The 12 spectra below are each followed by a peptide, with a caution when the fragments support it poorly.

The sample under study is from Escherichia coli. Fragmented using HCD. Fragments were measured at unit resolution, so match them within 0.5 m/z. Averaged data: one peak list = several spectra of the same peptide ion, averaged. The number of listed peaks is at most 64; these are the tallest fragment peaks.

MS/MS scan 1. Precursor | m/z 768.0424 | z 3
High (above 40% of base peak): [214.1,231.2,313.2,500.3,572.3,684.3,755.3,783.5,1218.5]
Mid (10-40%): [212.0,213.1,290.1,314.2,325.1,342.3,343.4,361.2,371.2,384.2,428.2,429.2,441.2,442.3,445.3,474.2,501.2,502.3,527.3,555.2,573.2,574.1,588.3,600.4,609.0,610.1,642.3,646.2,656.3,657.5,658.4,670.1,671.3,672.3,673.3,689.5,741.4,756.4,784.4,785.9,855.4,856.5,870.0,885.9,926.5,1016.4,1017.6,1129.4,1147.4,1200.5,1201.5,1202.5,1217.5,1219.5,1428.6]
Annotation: y2 +VL = 231.2, b2 +VN = 214.1, b3 +V = 313.2, b4 +A = 384.2, b5 +G = 441.2, b6 +M(ox) = 588.3, b7 +T = 689.5, b10 +PDN(deam) = 1016.4, b11 +M = 1147.4, b12 +A = 1218.5, b14 +PL = 1428.6, y8-18 = 856.5, b7-18 = 671.3, b11-18 = 1129.4, b12-18 = 1200.5, b15-18^2 = 785.9, b17-18^2 = 885.9, b12 13C = 1219.5
Top candidate: VNVAGM(ox)TPDN(deam)MAPLC(cam)EAIVAVL
Confidence: likely
Next best: VNVAGMTPDN(deam)M(ox)APLC(cam)EAIVAVL (long shot)
Source protein: Aspartate aminotransferase (aspC, P00509)
Protein positions: 375-396
Species: Escherichia coli

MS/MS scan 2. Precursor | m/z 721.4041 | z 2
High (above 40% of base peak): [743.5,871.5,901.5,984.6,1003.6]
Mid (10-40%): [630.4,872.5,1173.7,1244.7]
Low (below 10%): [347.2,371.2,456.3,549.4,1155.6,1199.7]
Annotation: y6 = 630.4, y7 +L = 743.5, y9 +GT = 901.5, y12-17 = 1155.6
Top candidate: TPAAVTGTLTTPVGR
Confidence: toss-up

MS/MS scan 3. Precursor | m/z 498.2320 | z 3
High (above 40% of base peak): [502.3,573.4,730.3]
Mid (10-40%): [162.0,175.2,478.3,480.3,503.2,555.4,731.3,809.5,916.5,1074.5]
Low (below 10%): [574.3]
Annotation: y1 +R = 175.2, y4 +DTS = 478.3, y6 +HD = 730.3, y7 +W = 916.5, y8^2 +S = 502.3, y9 +A = 1074.5, y10^2 +A = 573.4, y6 13C = 731.3
Top candidate: SFLAASWHDDTSR
Confidence: near certain
PTMs: none
Theoretical neutral mass: 1491.6743 Da
Cleavages seen: 7 of 12
Source protein: Membrane-associated protein UidC (uidC, Q47706)
Protein positions: 208-220
Species: Escherichia coli
Order not shown by the fragments: S1-L3, H8-D9, D10-S12

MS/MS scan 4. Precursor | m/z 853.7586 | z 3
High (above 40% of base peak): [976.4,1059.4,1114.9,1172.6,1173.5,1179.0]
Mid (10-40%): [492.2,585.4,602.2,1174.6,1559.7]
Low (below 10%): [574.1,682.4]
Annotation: y4 = 492.2, y8 = 976.4, y14 = 1559.7, y19^2 = 1059.4, b10 or y10 = 1172.6
Top candidate: WQQSPFLLTASKPVPEEEESEK
Confidence: toss-up

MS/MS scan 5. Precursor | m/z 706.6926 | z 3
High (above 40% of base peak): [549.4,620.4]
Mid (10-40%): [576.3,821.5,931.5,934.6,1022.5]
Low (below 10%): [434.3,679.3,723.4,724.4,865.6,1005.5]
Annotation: y5 = 549.4, y6 +A = 620.4, b5 = 576.3, b9 = 1022.5, y4-18 = 434.3, b9-17 = 1005.5
Top candidate: YNNALAQSC(cam)YLVTAPEL(+6)GK
Confidence: toss-up

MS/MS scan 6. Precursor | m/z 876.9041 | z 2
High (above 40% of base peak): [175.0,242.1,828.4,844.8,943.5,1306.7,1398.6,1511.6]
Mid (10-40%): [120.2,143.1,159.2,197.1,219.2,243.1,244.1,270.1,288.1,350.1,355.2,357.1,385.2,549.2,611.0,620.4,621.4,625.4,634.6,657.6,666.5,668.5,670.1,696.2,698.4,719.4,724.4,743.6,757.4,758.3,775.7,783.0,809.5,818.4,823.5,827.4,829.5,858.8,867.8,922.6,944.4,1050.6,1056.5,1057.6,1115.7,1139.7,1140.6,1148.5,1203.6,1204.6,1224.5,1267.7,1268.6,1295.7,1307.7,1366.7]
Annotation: y2 +LR = 288.1, y5 +AN(deam)F = 621.4, y8 +DAH = 944.4, y9 +L = 1057.6, y10 +M(ox) = 1204.6, b3 +SDF = 350.1, b5 +AQ = 549.2, b6 +M(ox) = 696.2, b7 +L = 809.5, b11 = 1203.6, a2 or y1 = 175.0, prec-18^2 = 867.8
Top candidate: SDFAQM(ox)LDAHAN(deam)FLR
Confidence: near certain
PTMs: oxidation on M6 and deamidation on N12
Theoretical neutral mass: 1751.7937 Da
Cleavages seen: 7 of 14
Source protein: Peptidoglycan-associated lipoprotein (pal, P0A912)
Protein positions: 82-96
Species: Escherichia coli
Order not shown by the fragments: S1-F3, A4-Q5, D8-H10, N12-F13, L14-R15

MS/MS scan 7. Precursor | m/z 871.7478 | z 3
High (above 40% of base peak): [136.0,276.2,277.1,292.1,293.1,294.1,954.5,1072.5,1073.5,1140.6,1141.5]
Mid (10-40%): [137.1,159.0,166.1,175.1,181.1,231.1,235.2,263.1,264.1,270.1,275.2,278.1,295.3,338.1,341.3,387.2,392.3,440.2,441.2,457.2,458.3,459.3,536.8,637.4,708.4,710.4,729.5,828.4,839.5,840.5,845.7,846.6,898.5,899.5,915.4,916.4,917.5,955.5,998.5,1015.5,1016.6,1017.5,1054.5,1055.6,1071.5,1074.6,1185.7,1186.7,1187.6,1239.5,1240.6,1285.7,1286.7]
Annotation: y1 +R = 175.1, y2 +Y = 338.1, y4 +WL = 637.4, y5 +A = 708.4, y6 +M = 839.5, y7 +D = 954.5, y8 +W = 1140.6, y9 +V = 1239.5, b4 = 387.2, b11-18 = 1071.5, immonium Y = 136.0, immonium W = 159.0, y6 13C = 840.5, y7 13C = 955.5, y8 13C = 1141.5, y9 13C = 1240.6
Top candidate: TTLAGDTLDNSN(deam)GIVWDMAWLYR
Confidence: likely
Next best: TTLAGDTLDN(deam)SNGIVWDMAWLYR (long shot)
Source protein: MltA-interacting protein (mipA, P0A908)
Protein positions: 126-148
Species: Escherichia coli

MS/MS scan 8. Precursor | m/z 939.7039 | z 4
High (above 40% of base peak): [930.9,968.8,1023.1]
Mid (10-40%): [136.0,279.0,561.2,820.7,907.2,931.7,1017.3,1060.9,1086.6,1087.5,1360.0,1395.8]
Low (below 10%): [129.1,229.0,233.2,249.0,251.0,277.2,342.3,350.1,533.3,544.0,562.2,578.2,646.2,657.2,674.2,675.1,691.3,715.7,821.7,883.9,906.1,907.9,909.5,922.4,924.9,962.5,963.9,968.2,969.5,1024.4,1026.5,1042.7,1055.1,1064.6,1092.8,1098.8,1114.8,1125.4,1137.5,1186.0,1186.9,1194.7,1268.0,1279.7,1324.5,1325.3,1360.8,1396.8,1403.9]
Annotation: y10 = 1086.6, y13^2 +TN(deam)K = 715.7, y17^2 = 907.2, y22^2 = 1186.0, y25^2 +ANY = 1360.0, y26^3 +A = 930.9, b2 +YD = 279.0, b3 +A = 350.1, b5 +NN = 578.2, b6 +I = 691.3, y1-18 = 129.1, y9-17 = 922.4, b5-17 = 561.2, b6-17 = 674.2, a2 = 251.0, immonium Y = 136.0, b6-17 13C = 675.1, y10 13C = 1087.5
Top candidate: YDANNIYLAANYGETRNATPITN(deam)KFTNTSGFANK
Confidence: long shot
Next best: YDANNIYLAANYGETRNATPITNKFTNTSGFAN(deam)K (long shot); YDANNIYLAANYGETRNATPITNKFTN(deam)TSGFANK (long shot); YDANNIYLAANYGETRN(deam)ATPITNKFTNTSGFANK (long shot)
Source protein: Outer membrane porin F (ompF, P02931)
Protein positions: 242-275
Species: Escherichia coli

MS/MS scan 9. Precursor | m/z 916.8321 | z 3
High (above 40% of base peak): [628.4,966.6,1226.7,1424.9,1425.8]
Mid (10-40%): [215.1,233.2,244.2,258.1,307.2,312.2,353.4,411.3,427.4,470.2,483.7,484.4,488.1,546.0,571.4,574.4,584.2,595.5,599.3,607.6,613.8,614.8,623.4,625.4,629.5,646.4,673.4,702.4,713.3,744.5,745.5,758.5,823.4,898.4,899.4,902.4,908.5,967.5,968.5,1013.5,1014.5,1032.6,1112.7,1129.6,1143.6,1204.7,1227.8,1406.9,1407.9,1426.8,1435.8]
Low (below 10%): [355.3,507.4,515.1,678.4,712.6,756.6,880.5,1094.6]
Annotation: y6 = 628.4, y7 +Q = 756.6, y9 +PL = 966.6, y11 +PY = 1226.7, y13 +PT = 1424.9, b2 +TL = 215.1, b7 = 702.4, b9 +PV = 898.4, b10 +D = 1013.5, b9-18 = 880.5, b11-18 = 1094.6, b11 or y10-17 = 1112.7, y6 13C = 629.5, y9 13C = 967.5, b10 13C = 1014.5, y11 13C = 1227.8, y13 13C = 1425.8
Top candidate: TLSLDGDPVDVLVPTPYPLQPGSVIR
Confidence: very likely
PTMs: none
Theoretical neutral mass: 2747.4745 Da
Cleavages seen: 9 of 25
Source protein: Inorganic pyrophosphatase (ppa, P0A7A9)
Protein positions: 62-87
Species: Escherichia coli
Order not shown by the fragments: T1-L2, S3-D7, P8-V9, V11-V13, P14-T15, P16-Y17, P18-L19, P21-R26

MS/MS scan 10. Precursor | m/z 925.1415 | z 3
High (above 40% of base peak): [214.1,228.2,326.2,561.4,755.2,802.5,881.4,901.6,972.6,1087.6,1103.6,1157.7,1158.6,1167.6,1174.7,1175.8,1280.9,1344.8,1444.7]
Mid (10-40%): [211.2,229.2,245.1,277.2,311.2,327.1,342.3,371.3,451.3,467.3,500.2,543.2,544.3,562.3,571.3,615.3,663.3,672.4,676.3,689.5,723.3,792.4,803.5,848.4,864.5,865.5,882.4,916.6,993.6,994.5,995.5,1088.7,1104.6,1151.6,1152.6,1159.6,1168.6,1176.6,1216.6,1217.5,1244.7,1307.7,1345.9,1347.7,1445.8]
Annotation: y5 = 561.4, y6 +Q = 689.5, y7 +L = 802.5, y8 +V = 901.6, y8^2 = 451.3, y9 +A = 972.6, y10 +N(deam) = 1087.6, y11 +S = 1174.7, y13 +GL = 1344.8, y24^2 = 1280.9, b2 +VN = 214.1, b3 +P = 311.2, y6-17 = 672.4, y11-17 = 1157.7, y7 13C = 803.5, y10 13C = 1088.7, y13 13C = 1345.9
Top candidate: VNPIDFENSEGNLGLSN(deam)AVLQHL(+6)ASK
Confidence: very likely
PTMs: deamidation on N17 and a heavy SILAC label on L23
Theoretical neutral mass: 2772.4026 Da
Cleavages seen: 10 of 25
Source protein: Adenylosuccinate lyase (purB, P0AB89)
Protein positions: 302-327
Species: Escherichia coli
Order not shown by the fragments: V1-N2, I4-L13, G14-L15, H22-K26

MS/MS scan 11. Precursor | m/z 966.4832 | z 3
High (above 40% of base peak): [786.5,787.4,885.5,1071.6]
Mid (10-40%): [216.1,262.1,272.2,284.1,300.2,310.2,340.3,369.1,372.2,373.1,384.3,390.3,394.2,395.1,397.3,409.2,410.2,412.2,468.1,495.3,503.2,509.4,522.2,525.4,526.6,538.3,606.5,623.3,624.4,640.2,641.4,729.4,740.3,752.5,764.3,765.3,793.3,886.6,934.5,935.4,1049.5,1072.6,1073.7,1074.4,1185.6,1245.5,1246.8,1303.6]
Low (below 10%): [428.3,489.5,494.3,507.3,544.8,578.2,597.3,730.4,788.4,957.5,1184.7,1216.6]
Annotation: y2 +DK = 262.1, y3 +Q = 390.3, y4 +I = 503.2, y6 +PE = 729.4, y7 +G = 786.5, y8 +V = 885.5, y9 +W = 1071.6, y10 +L = 1184.7, b2 +SQ = 216.1, b4 +PV = 412.2, b5 +L = 525.4, b6 +V = 624.4, b7 +Q = 752.5, b6-18 = 606.5, a4 = 384.3, y6 13C = 730.4, y7 13C = 787.4, y8 13C = 886.6, y9 13C = 1072.6
Top candidate: SQPVLVQPGQTGAM(ox)N(deam)STLWVGPEIQDK
Confidence: near certain
PTMs: oxidation on M14 and deamidation on N15
Theoretical neutral mass: 2896.4277 Da
Cleavages seen: 13 of 26
Source protein: Membrane protein insertase YidC (yidC, P25714)
Protein positions: 290-316
Species: Escherichia coli
Order not shown by the fragments: S1-Q2, P3-V4, P8-T17, P22-E23, D26-K27

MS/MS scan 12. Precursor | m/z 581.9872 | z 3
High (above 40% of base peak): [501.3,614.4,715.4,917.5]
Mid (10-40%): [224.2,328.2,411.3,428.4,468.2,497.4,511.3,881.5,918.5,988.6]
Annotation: y5 = 614.4, y6 +T = 715.4, y8 +TT = 917.5, y9 +A = 988.6, b4-18 = 411.3, b5-17 = 511.3, y8 13C = 918.5
Top candidate: TIVDVLDATTTL(+6)YNAK
Confidence: very likely
PTMs: a heavy SILAC label on L12
Theoretical neutral mass: 1742.9398 Da
Cleavages seen: 4 of 15
Source protein: Outer membrane protein TolC (tolC, P02930)
Protein positions: 390-405
Species: Escherichia coli
Order not shown by the fragments: T1-D7, L12-K16